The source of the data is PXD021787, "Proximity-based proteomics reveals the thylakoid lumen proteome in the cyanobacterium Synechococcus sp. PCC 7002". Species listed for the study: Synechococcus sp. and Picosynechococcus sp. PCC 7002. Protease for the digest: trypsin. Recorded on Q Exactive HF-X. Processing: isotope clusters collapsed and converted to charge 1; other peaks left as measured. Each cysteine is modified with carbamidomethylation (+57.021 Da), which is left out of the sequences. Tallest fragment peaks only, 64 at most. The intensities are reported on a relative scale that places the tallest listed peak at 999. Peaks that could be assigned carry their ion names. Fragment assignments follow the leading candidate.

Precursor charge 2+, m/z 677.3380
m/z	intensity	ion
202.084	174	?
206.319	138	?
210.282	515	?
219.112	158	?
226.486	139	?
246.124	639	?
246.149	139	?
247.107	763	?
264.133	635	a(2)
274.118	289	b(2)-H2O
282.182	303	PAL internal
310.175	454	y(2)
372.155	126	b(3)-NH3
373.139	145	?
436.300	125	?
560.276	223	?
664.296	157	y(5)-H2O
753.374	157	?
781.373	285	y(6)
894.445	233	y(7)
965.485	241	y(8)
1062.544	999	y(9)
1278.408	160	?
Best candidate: QYPALVQEDYK
Conf.: 99%
Close rivals: none in contention
PTMs: none; Molecular formula: C62H92N14O20; Matched intensity: 52%; Backbone bonds with an ion: 5 of 10; Protein match: Small ribosomal subunit protein uS3 (rpsC, B1XJT3); Residues: 28-38; Precursor neutral mass: 1352.661 Da; Order not shown by the fragments: Q1-Y2, V6-D9, Y10-K11